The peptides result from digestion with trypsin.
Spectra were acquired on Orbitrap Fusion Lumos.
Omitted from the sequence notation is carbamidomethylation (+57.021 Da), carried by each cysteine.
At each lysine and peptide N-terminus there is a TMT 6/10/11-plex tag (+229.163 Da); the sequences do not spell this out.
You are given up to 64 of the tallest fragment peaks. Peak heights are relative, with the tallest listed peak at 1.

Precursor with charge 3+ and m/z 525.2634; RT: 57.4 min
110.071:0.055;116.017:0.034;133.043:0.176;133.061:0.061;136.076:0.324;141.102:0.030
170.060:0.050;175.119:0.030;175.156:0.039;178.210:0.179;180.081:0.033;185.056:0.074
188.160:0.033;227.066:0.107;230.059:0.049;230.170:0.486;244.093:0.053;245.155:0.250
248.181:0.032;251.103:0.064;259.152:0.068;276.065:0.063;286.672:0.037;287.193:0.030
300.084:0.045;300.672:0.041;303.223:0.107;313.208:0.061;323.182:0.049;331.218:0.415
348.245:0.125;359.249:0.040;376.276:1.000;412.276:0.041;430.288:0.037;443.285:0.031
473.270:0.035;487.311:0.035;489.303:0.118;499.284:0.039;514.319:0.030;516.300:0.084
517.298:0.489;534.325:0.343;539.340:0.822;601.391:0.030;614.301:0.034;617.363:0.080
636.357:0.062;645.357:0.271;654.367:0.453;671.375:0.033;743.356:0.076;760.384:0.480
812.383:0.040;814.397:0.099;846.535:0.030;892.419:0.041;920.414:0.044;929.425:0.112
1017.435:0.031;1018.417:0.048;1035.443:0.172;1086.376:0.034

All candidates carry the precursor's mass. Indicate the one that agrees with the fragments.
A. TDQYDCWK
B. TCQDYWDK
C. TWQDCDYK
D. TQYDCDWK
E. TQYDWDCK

(C)

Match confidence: very strong
Fragment assignments: 133.043: immonium C(cam), 136.076: immonium Y, 230.170: cleaved tag, 244.093: int(QD), 276.065: int(DC), 303.223: a1, 331.218: b1, 359.249: y1-NH3, 376.276: y1, 489.303: a2, 499.284: b2-H2O, 517.298: b2, 539.340: y2, 617.363: a3, 636.357: y3-H2O, 645.357: b3, 654.367: y3, 743.356: b4-NH3, 760.384: b4, 814.397: y4, 892.419: a5, 920.414: b5, 929.425: y5, 1017.435: b6-H2O, 1018.417: b6-NH3, 1035.443: b6